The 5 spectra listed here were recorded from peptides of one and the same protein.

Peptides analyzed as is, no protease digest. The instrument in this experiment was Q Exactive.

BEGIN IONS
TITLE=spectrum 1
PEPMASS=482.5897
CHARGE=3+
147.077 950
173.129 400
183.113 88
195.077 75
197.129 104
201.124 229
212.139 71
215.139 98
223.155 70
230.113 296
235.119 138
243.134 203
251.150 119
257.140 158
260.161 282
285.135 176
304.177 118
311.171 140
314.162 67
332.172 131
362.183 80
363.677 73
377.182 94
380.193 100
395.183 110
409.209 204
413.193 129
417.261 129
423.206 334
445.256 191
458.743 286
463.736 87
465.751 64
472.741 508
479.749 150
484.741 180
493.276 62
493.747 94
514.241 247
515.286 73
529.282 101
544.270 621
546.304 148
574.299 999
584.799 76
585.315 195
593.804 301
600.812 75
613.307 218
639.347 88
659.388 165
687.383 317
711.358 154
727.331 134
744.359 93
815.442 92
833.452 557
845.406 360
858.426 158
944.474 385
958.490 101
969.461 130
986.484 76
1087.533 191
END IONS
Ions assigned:
- 147.077: y(1)
- 260.161: y(2)
- 639.347: y(5)
- 833.452: y(7)
- 201.124: b(2)
- 613.307: b(5)
- 944.474: b(8)
- 472.741: b(8)(2+)
- 529.282: b(9)(2+)
- 593.804: b(10)(2+)
- 243.134: y(2)-NH3
- 815.442: y(7)-H2O
- 183.113: b(2)-H2O
- 311.171: b(3)-H2O
- 463.736: b(8)-H2O(2+)
- 584.799: b(10)-H2O(2+)
- 173.129: a(2)
- 585.315: a(5)
- 332.172: int HPP
- 362.183: int HIE-H2O
- 377.182: int TQF
- 380.193: int HIE
- 413.193: int QFH
- 445.256: int PPHI
- 493.276: int HIEI
- 514.241: int TQFH
- 574.299: int PPHIE
- 687.383: int PPHIEI
Suggested sequence: VTQFHPPHIEIQ
How sure: 0.99

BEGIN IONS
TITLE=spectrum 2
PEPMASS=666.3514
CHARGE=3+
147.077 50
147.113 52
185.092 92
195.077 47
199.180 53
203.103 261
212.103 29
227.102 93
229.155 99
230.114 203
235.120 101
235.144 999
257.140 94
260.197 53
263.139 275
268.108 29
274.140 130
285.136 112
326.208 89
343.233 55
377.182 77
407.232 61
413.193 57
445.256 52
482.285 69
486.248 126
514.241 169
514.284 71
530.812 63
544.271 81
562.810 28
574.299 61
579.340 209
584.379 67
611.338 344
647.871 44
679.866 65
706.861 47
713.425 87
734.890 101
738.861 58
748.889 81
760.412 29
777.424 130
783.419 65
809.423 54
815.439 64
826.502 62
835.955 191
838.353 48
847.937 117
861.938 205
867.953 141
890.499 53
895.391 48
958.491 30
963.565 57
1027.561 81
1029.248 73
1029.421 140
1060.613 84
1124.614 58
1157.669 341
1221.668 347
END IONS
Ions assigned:
- 147.113: y(1)
- 260.197: y(2)
- 407.232: y(3)
- 777.424: y(6)
- 890.499: y(7)
- 1027.561: y(8)
- 514.284: y(8)(2+)
- 1124.614: y(9)
- 562.810: y(9)(2+)
- 1221.668: y(10)
- 611.338: y(10)(2+)
- 679.866: y(11)(2+)
- 867.953: y(14)(2+)
- 263.139: b(2)
- 343.233: y(3)-CH4SO
- 584.379: y(5)-CH4SO
- 713.425: y(6)-CH4SO
- 826.502: y(7)-CH4SO
- 963.565: y(8)-CH4SO
- 482.285: y(8)-CH4SO(2+)
- 1060.613: y(9)-CH4SO
- 530.812: y(9)-CH4SO(2+)
- 1157.669: y(10)-CH4SO
- 579.340: y(10)-CH4SO(2+)
- 647.871: y(11)-CH4SO(2+)
- 835.955: y(14)-CH4SO(2+)
- 235.144: a(2)
- 377.182: int TQF
- 413.193: int QFH
- 445.256: int PPHI
- 514.241: int TQFH
- 574.299: int PPHIE
Suggested sequence: YVTQFHPPHIEIQM(+15.99)LK
How sure: 0.99

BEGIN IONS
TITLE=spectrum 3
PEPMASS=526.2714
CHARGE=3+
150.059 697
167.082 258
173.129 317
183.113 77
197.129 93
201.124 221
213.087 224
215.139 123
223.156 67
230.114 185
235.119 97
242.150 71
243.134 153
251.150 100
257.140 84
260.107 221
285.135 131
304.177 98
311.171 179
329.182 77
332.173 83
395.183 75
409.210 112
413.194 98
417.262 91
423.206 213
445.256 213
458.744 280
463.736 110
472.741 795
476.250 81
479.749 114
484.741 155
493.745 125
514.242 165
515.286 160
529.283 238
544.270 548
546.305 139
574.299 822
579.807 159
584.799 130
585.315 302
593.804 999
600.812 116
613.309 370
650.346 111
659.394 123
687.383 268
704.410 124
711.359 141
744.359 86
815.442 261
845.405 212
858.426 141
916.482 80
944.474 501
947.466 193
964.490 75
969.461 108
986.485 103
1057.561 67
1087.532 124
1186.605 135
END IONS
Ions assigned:
- 150.059: y(1)
- 964.490: y(8)
- 201.124: b(2)
- 329.182: b(3)
- 476.250: b(4)
- 613.309: b(5)
- 944.474: b(8)
- 472.741: b(8)(2+)
- 1057.561: b(9)
- 529.283: b(9)(2+)
- 1186.605: b(10)
- 593.804: b(10)(2+)
- 650.346: b(11)(2+)
- 260.107: y(2)-H2O
- 947.466: y(8)-NH3
- 183.113: b(2)-H2O
- 311.171: b(3)-H2O
- 463.736: b(8)-H2O(2+)
- 584.799: b(10)-H2O(2+)
- 173.129: a(2)
- 585.315: a(5)
- 916.482: a(8)
- 215.139: int IE-CO
- 223.156: int HI-CO
- 230.114: int TQ
- 235.119: int HP
- 242.150: int IQ
- 243.134: int IE
- 251.150: int HI
- 257.140: int FH-CO
- 285.135: int FH
- 332.173: int HPP
- 413.194: int QFH
- 445.256: int PPHI
- 514.242: int TQFH
- 574.299: int PPHIE
- 687.383: int PPHIEI
Suggested sequence: VTQFHPPHIEIQM
How sure: 0.99

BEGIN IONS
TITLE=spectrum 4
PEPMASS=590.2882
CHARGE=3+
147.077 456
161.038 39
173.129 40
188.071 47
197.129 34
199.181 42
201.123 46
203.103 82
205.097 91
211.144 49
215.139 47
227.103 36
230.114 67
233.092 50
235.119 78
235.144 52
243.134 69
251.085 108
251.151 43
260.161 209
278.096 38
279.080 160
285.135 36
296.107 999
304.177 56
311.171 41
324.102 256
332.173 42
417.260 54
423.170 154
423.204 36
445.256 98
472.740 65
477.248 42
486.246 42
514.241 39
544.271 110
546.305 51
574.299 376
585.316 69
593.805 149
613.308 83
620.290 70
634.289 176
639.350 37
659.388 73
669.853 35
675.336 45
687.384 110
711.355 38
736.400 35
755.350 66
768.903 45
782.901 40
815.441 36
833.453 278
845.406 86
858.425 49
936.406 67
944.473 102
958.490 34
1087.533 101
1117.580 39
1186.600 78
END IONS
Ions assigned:
- 147.077: y(1)
- 260.161: y(2)
- 639.350: y(5)
- 736.400: y(6)
- 833.453: y(7)
- 1117.580: y(9)
- 324.102: b(2)
- 423.170: b(3)
- 936.406: b(7)
- 634.289: b(10)(2+)
- 755.350: b(12)(2+)
- 243.134: y(2)-NH3
- 311.171: y(5)-H2O(2+)
- 815.441: y(7)-H2O
- 477.248: y(8)-NH3(2+)
- 296.107: a(2)
- 173.129: int VT-CO
- 201.123: int VT
- 230.114: int TQ
- 235.119: int HP
- 251.151: int HI
- 285.135: int FH
- 332.173: int HPP
- 445.256: int PPHI
- 514.241: int TQFH
- 574.299: int PPHIE
- 687.384: int PPHIEI
Suggested sequence: C(+57.02)YVTQFHPPHIEIQ
How sure: 0.99

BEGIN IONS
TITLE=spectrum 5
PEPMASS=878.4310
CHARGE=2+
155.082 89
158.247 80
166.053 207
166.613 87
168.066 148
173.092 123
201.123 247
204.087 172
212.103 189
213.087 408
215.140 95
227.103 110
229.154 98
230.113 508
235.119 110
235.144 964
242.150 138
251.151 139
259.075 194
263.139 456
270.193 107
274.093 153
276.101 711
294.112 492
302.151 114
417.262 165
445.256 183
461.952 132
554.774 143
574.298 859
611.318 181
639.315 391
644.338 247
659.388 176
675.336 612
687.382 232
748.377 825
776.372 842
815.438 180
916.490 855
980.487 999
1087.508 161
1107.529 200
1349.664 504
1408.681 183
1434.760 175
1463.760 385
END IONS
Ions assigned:
- 166.053: y(1)
- 294.112: y(2)
- 980.487: y(8)
- 263.139: b(2)
- 639.315: b(5)
- 776.372: b(6)
- 1107.529: b(9)
- 1349.664: b(11)
- 675.336: b(11)(2+)
- 230.113: y(2)-CH4SO
- 276.101: y(2)-H2O
- 916.490: y(8)-CH4SO
- 235.144: a(2)
- 611.318: a(5)
- 748.377: a(6)
- 445.256: int PPHI
- 574.298: int PPHIE
- 687.382: int PPHIEI
Suggested sequence: YVTQFHPPHIEIQM(+15.99)
How sure: 0.99

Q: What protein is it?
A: Beta-2-microglobulin (B2m, P01887, Mus musculus).

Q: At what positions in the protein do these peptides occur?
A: CYVTQFHPPHIEIQ (45-58), YVTQFHPPHIEIQM (46-59), YVTQFHPPHIEIQMLK (46-61), VTQFHPPHIEIQ (47-58), VTQFHPPHIEIQM (47-59).

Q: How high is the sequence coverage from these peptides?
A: covered=17; length=119 residues; coverage=14%